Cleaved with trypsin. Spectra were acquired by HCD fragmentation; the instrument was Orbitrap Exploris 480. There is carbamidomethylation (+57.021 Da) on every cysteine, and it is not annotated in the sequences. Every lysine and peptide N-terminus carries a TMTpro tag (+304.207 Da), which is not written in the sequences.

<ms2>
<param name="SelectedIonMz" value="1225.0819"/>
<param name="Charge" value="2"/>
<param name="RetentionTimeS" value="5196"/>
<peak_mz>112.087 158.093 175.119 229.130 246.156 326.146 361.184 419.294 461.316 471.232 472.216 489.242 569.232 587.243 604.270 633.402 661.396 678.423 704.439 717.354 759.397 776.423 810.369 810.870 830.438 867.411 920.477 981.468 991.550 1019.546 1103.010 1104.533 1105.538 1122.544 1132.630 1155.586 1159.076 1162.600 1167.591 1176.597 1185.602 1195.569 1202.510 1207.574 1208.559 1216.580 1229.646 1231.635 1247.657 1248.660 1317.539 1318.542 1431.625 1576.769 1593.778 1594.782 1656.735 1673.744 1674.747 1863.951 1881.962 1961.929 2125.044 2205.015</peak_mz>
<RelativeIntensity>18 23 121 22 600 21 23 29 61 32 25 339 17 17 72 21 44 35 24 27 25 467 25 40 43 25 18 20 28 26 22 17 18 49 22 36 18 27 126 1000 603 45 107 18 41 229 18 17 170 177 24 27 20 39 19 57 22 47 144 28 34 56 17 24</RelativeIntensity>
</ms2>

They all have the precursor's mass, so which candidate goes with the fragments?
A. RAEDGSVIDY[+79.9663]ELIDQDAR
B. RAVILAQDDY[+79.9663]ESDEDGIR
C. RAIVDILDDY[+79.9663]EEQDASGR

The answer is A, RAEDGSVIDY[+79.9663]ELIDQDAR. b and y ions matched: 18 for A, 2 for B and 2 for C.

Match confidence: firm, 99%
Assigned peaks:
  246.156 y2
  776.423 b4
  489.242 y4
  1216.580 p-17^2
  1248.660 b9 M+1
  1247.657 b9
  175.119 y1
  1202.510 y9
  604.270 y5
  461.316 b1
  1673.744 y14
  661.396 b3
  830.438 y7
  810.870 b11^2 M+1
  471.232 y4-18
  991.550 a7
  717.354 y6
  1318.542 y10 M+1
  1019.546 b7
  759.397 b4-17
  810.369 b11^2
  472.216 y4-17
  1317.539 y10
  158.093 y1-17
  361.184 y3
  229.130 y2-17
  1132.630 b8
  633.402 a3
  1229.646 b9-18
  112.087 R-17 immonium
  920.477 b6
  587.243 y5-17